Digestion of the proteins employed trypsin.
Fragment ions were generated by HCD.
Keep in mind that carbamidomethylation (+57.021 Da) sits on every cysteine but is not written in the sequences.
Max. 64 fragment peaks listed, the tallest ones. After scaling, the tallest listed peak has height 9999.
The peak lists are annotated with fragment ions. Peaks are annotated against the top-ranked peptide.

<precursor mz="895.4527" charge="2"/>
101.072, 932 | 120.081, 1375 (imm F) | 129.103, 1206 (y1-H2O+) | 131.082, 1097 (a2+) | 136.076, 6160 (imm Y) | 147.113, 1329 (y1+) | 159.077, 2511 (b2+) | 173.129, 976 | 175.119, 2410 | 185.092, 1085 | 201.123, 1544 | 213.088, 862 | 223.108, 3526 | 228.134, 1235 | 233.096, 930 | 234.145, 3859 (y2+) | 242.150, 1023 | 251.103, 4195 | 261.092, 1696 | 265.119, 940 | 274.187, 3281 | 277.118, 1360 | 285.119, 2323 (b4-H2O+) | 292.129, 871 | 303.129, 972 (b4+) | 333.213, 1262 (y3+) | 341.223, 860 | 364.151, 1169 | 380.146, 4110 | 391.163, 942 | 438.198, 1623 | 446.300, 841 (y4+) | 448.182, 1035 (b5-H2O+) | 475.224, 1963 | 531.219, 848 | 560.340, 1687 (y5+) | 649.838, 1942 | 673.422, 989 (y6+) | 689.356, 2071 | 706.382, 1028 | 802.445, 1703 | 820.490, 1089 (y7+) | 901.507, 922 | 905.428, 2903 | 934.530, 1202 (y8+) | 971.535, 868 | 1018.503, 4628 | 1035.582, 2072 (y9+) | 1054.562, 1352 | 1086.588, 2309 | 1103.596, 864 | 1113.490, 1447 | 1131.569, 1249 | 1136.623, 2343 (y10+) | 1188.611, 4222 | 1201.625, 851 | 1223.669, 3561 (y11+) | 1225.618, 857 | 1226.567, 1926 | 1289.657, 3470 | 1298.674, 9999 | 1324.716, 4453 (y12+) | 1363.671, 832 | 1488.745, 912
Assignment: SASGYTSTTNFLNLVSK
Probability correct: 0.99
Next best: none
Modifications: none; Elemental formula: C78H124N20O28; Mass error: +0.8 ppm; Share of listed intensity explained: 33%; Bonds covered: 14 of 16; Neutral mass: 1788.891 Da; Peptide ends: one end was not made by the enzyme; Stretches of unproven order: S1-A2, S3-G4